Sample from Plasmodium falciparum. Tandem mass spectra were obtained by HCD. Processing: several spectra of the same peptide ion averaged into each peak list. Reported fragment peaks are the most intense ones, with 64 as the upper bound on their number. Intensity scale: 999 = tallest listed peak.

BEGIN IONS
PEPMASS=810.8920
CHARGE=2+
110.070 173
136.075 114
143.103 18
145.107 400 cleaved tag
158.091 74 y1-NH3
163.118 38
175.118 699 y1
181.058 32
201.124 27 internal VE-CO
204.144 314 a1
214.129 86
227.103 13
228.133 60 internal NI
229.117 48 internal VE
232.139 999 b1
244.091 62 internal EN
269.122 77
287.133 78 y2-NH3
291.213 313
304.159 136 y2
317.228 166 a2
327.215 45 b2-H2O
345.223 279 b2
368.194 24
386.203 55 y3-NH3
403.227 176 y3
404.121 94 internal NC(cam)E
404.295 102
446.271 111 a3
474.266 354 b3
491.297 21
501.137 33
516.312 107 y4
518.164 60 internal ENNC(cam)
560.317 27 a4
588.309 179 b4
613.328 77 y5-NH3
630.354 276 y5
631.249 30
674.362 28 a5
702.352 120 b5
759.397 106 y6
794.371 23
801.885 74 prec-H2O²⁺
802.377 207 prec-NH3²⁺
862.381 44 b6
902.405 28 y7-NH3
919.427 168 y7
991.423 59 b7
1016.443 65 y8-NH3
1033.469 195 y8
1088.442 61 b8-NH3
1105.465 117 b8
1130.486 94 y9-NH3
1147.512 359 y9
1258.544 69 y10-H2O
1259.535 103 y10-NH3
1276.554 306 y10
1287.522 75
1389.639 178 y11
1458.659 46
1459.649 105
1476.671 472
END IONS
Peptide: (itraq4)-SIENNC(cam)ENIVER
How sure: 0.99
Molecular formula: C62[13C]3H109N20[15N]O25S; Intensity explained: 80%; Order not fixed by the main ion series: none